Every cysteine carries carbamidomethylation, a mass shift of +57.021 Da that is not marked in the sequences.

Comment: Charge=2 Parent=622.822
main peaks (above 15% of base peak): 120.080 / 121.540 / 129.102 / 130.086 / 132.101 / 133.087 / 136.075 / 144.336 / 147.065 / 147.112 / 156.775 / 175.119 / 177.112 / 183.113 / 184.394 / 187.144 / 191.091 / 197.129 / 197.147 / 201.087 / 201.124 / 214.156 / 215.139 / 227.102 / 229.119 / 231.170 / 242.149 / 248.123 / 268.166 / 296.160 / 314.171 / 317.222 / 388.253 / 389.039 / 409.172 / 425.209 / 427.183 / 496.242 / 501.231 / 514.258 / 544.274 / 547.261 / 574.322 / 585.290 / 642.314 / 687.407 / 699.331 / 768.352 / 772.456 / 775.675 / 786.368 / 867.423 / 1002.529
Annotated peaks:
132.10,y1
231.17,y2
201.09,b2
314.17,b3
514.26,b5
585.29,b6
642.31,b7
699.33,b8
786.37,b9
296.16,b3-H2O
425.21,b4-H2O
496.24,b5-H2O
768.35,b9-H2O
867.42,b10-H2O
Putative IDs:
* EAIEAAGGSVEVI | 99%
Modifications: none
Monoisotopic mass: 1243.6296 Da
Share of listed intensity explained: 35%
Backbone bonds with an ion: 9 of 12
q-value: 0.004
Stretches of unproven order: E1-A2, E4-A5, V10-E11

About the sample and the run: Proteolytic enzyme: trypsin. Note that the data were acquired on Q Exactive HF with HCD fragmentation.